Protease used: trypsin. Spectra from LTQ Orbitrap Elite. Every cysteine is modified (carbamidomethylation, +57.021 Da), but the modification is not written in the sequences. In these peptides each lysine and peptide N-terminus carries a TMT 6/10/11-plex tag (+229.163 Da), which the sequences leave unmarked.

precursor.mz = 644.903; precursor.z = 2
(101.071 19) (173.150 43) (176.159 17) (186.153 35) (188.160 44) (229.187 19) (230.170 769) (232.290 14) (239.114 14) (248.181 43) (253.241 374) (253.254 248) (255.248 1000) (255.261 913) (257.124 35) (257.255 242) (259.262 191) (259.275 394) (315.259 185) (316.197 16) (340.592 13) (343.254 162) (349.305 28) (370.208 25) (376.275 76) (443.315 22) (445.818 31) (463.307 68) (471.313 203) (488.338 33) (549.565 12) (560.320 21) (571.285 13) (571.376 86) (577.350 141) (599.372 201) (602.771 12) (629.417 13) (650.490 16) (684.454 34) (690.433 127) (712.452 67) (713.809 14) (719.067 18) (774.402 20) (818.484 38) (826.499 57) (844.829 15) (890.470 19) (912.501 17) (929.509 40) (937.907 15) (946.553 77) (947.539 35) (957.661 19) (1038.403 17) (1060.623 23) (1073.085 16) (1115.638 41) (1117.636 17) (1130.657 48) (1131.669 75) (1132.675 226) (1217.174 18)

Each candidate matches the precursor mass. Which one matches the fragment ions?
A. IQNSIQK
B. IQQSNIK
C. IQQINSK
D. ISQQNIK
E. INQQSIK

Candidate C, IQQINSK. Counting the matched b and y ions gives 5 for A, 7 for B, 10 for C, 3 for D and 3 for E.

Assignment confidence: 0.99
Fragment ions: imm Q at 101.071; intact tag at 230.170; a1 at 315.259; b1 at 343.254; int. QQI at 370.208; y1 at 376.275; a2 at 443.315; y2 at 463.307; b2 at 471.313; y3-NH3 at 560.320; a3 at 571.376; y3 at 577.350; b3 at 599.372; y4 at 690.433; b4 at 712.452; b5 at 826.499; y6 at 946.553